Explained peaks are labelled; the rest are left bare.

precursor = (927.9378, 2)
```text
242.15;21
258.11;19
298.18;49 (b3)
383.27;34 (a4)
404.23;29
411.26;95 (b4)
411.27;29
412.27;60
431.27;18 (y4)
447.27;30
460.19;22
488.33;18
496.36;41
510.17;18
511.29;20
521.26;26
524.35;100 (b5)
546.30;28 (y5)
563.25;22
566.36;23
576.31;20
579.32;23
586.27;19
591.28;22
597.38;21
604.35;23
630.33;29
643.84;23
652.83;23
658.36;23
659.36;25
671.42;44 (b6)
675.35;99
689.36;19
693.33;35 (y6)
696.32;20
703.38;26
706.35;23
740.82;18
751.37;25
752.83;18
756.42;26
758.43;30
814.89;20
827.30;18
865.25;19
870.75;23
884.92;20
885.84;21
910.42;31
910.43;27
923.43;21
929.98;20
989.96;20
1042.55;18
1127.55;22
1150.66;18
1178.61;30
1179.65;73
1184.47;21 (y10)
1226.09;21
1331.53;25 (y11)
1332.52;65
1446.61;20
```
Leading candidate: SPLIIFSDC(pam)DM(ox)N(deam)NAVK [toss-up]
Neutral mass: 1853.861 Da

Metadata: This one is from Homo sapiens. The sample: material: cerebral cortex; clinical group: Alzheimer disease; extract: sarkosyl-insoluble fraction. Protease for the digest: trypsin. Instrument | timsTOF Pro.